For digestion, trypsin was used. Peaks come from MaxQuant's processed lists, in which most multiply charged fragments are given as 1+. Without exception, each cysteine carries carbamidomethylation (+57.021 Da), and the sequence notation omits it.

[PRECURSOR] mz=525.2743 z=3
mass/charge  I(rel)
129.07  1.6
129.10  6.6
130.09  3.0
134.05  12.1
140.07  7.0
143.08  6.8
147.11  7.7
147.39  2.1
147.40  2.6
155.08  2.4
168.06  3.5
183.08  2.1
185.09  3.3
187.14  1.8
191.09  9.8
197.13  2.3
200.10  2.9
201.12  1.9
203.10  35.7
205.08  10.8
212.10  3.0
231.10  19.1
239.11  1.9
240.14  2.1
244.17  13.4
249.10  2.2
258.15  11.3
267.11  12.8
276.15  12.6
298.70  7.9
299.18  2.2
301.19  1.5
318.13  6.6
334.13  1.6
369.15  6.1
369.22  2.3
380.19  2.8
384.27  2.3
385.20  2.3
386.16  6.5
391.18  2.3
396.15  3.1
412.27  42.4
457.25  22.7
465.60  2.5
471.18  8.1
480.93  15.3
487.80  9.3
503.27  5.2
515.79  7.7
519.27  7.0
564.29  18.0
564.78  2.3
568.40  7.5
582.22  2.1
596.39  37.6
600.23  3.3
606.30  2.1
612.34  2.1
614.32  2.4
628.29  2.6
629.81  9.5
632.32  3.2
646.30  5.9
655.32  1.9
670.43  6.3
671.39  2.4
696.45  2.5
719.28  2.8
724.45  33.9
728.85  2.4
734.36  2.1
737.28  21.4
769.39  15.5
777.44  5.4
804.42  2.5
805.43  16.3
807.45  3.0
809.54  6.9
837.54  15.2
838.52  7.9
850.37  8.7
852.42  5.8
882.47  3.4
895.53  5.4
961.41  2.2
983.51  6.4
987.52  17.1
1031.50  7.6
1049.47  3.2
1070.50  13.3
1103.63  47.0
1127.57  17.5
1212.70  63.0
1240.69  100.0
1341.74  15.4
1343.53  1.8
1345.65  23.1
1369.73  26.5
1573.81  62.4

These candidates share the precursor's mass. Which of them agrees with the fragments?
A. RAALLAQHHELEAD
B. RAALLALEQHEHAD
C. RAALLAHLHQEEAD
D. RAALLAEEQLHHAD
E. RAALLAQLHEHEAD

The answer is E.

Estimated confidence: 99%
Ion assignments:
  134.05 y1+
  143.08 internal AA
  200.10 internal AQ
  205.08 y2+
  239.11 internal HE-CO
  249.10 internal HE-H2O
  267.11 internal HE
  298.70 b6++
  299.18 b3+
  334.13 y3+
  369.15 y6++
  380.19 internal LHE
  384.27 a4+
  396.15 internal EHE
  412.27 b4+
  471.18 y4+
  487.80 b9++
  519.27 prec-H2O+++
  568.40 a6+
  582.22 y5-H2O+
  596.39 b6+
  600.23 y5+
  612.34 b11-NH3++
  629.81 y11-NH3++
  696.45 a7+
  719.28 y6-H2O+
  724.45 b7+
  737.28 y6+
  809.54 a8+
  837.54 b8+
  850.37 y7+
  961.41 y8-NH3+
  1049.47 y9+
  1103.63 b10+
  1212.70 a11+
  1240.69 b11+
  1341.74 a12+
  1369.73 b12+
  1573.81 prec+